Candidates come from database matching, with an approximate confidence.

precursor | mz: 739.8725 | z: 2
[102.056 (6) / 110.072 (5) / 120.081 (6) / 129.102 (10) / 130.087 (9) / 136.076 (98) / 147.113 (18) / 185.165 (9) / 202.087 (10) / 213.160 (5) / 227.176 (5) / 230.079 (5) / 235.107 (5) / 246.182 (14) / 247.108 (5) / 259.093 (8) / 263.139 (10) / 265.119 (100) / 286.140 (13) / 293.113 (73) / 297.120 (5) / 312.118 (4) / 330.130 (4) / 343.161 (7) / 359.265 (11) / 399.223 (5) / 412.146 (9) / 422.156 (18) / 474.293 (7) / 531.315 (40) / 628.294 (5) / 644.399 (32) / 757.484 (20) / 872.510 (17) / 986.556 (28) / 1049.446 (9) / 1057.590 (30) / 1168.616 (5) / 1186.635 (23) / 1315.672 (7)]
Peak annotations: immonium E (102.06) | y1-H2O+ (129.10) | y1-NH3+ (130.09) | immonium Y (136.08) | y1+ (147.11) | internal-IV-CO (185.17) | internal-IV (213.16) | internal-LL (227.18) | internal-ND (230.08) | y2+ (246.18) | internal-EE (259.09) | a2+ (265.12) | internal-LGD (286.14) | b2+ (293.11) | internal-EEA-H2O (312.12) | internal-EEA (330.13) | internal-NDL (343.16) | y3+ (359.27) | internal-DLLG (399.22) | b3+ (422.16) | y4+ (474.29) | y5+ (531.32) | y6+ (644.40) | y7+ (757.48) | y8+ (872.51) | y9+ (986.56) | y10+ (1057.59) | y11-H2O+ (1168.62) | y11+ (1186.64) | y12+ (1315.67)
Hits:
* YEEANDLLGDIVK	99%
Modified residues: none; Elemental formula: C65H103N15O24; Monoisotopic mass: 1477.7300 Da; Precursor error: +0.3 ppm; Cleavages seen: 12 of 12; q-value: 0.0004; Protein: Pyruvate carboxylase (SMACR_05967, A0A8S8ZUM7); Observed mass: 1477.730 Da; Peptide ends: one end was not made by the enzyme; Order not shown by the fragments: none

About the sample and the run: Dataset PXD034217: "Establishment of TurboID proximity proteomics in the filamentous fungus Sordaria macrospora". Species of origin: Sordaria macrospora. Sample conditions: material: mycelium; medium: Sordaria Westergaard's medium with 50 nM biotin and 40 mg/L arginine; time: 4 days growth; treatment: biotin boost 10 µM, 30 min; extract: biotin affinity purification (Strep-Tactin). For digestion, trypsin was used. Instrument of acquisition: Q Exactive HF. Peaks come from MaxQuant's processed lists, in which most multiply charged fragments are given as 1+.